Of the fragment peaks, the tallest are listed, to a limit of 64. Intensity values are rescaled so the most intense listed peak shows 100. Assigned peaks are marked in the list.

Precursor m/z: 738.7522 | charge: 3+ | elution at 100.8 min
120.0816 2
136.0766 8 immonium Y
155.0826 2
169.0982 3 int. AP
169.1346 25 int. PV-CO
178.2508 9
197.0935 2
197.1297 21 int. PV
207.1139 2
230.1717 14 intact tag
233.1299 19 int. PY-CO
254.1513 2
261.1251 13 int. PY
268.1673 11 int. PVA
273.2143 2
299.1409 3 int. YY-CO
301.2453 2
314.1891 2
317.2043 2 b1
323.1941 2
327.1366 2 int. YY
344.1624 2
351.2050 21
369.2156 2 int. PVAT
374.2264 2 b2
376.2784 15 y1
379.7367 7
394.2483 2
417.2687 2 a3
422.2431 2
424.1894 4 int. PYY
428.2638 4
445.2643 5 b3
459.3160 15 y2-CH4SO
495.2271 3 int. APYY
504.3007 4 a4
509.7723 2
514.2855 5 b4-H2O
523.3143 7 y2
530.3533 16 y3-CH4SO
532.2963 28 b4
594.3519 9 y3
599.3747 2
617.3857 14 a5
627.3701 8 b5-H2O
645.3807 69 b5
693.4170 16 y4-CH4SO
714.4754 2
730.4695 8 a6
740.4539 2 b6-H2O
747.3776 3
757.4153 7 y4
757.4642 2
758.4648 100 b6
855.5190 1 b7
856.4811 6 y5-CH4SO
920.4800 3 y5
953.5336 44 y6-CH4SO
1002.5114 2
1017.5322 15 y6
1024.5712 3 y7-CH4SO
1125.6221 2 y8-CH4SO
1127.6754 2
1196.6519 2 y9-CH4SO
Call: (tmt)-SGASLLPVATAPYYAM(ox)K(tmt)
Certainty: firm
Elemental formula: C96[13C]8H166N20[15N]2O28S; Mass error: +7.9 ppm; Bond coverage: 13 of 16; From protein: Fumarate reductase/succinate dehydrogenase flavoprotein domain protein (Dhaf_1624, B8FPE6); Organism: Desulfitobacterium hafniense; Order not shown by the fragments: V8-A11

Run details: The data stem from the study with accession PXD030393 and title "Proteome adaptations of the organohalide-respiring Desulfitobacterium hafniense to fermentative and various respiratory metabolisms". Sample species: Desulfitobacterium hafniense DCB-2. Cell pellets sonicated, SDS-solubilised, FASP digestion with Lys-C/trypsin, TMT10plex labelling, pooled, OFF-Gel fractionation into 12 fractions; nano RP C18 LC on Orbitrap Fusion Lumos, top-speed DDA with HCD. Experimental condition: strain: DCB-2; material: cells; extract: OFF-Gel peptide fraction; fraction: 12. Enzymatic digestion was performed using trypsin. The instrument was Orbitrap Fusion Lumos, and the fragmentation method was HCD.